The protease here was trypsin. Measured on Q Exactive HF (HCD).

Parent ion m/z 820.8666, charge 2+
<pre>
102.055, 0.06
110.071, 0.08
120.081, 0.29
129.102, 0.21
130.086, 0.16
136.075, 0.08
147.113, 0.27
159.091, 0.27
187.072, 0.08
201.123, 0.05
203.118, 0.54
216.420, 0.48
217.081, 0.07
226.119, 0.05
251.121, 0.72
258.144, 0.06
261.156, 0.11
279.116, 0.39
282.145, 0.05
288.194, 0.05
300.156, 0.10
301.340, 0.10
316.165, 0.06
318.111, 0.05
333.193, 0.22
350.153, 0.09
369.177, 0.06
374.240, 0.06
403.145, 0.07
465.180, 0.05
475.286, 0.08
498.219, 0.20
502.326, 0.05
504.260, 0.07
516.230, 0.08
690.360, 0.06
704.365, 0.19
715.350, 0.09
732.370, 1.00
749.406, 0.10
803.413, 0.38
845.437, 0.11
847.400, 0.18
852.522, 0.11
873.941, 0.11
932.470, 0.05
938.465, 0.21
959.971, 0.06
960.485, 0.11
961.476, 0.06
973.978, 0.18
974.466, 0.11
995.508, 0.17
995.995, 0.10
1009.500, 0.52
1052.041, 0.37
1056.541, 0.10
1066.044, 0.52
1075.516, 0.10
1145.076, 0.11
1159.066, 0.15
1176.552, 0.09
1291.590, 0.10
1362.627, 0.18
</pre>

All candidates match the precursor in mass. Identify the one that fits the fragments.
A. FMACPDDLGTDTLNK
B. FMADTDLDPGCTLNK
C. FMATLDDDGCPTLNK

B (FMADTDLDPGCTLNK). A count of matched b and y ions gives 8 for A, 14 for B and 10 for C.

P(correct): 0.99
Peak identities: 732.370 is y7 | 251.121 is a2 | 279.116 is b2 | 120.081 is imm F | 147.113 is y1 | 129.102 is y1-H2O | 1362.627 is y13 | 847.400 is y8 | 130.086 is y1-NH3 | 960.485 is y9 | 261.156 is y2 | 1291.590 is y12 | 1075.516 is y10 | 350.153 is b3 | 1176.552 is y11 | 715.350 is y7-NH3 | 475.286 is y4 | 403.145 is internal-ADTD | 374.240 is y3 | 318.111 is internal-MAD | 465.180 is b4